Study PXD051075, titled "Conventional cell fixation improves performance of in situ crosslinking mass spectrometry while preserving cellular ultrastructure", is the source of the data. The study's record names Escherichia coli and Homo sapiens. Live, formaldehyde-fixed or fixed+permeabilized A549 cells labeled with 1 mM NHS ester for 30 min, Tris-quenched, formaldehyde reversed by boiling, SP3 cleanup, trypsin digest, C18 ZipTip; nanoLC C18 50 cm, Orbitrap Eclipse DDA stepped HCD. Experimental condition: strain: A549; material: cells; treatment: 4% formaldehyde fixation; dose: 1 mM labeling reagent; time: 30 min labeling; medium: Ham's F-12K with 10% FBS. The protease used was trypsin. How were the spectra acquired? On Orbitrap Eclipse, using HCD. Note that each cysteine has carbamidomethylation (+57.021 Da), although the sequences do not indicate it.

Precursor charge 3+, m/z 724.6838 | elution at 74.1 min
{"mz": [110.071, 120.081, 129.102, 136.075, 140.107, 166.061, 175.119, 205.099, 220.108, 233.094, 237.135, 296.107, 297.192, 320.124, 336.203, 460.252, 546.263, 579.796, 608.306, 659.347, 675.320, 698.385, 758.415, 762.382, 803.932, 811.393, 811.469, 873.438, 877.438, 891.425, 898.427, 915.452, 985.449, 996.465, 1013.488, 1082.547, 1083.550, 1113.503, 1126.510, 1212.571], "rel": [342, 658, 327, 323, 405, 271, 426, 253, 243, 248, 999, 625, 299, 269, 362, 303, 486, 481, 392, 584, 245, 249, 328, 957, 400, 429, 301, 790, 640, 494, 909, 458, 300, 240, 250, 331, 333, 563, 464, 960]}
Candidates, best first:
  FGDYNKEVHK[+56.0262]SGYLSSER - possible, 40%
Assigned peaks:
175.12 y1
811.39 y7
898.43 y8
1082.55 y9
205.10 b2
320.12 b3
891.43 b15++
110.07 imm H
120.08 imm F
136.08 imm Y
1083.55 y9 iso1